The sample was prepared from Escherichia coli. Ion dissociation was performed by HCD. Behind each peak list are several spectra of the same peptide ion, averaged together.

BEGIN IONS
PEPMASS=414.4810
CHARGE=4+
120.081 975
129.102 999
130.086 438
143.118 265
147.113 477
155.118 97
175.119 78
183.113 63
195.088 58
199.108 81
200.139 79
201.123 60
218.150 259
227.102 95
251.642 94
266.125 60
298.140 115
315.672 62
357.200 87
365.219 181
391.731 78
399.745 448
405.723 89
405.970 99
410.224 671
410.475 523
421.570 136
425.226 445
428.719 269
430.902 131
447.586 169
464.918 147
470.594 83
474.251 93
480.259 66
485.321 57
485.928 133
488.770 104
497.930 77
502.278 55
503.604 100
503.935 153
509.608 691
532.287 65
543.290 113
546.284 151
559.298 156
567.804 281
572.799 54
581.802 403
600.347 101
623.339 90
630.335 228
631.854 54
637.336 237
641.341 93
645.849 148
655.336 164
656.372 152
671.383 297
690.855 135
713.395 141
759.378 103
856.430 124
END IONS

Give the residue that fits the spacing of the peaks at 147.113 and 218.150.
Difference 71.037, in line with alanine (A) (residue mass 71.037).

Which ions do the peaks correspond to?
147.113 [y1]; 218.150 [y2]; 365.219 [y3]; 183.113 [y3++]; 502.278 [y4]; 251.642 [y4++]; 559.298 [y5]; 630.335 [y6]; 315.672 [y6++]; 759.378 [y7]; 856.430 [y8]; 428.719 [y8++]; 543.290 [y10++]; 447.586 [y12+++]; 485.928 [y13+++]; 509.608 [y14+++]; 200.139 [b2]; 671.383 [b6]; 645.849 [b12++]; 430.902 [b12+++]; 503.604 [b14+++]; 129.102 [y1-H2O]; 130.086 [y1-NH3]; 201.123 [y2-NH3]; 298.140 [b3-NH3]; 391.731 [b7-NH3++]; 637.336 [b12-NH3++]; 410.224 [precursor-NH3++++]; 195.088 [int GH]; 199.108 [int PE-CO]; 227.102 [int PE]; 266.125 [int AGH]; 485.321 [int RVTK]; 120.081 [imm F]; 410.475 [precursor-NH3++++ isotope]; 503.935 [b14+++ isotope]

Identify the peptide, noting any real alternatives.
1. KAN(deam)RVTKPEAGHFAK: near certain

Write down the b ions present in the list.
b2, b6, b12 and b14.

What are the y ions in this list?
y1, y2, y3, y4, y5, y6, y7, y8, y10, y12, y13 and y14.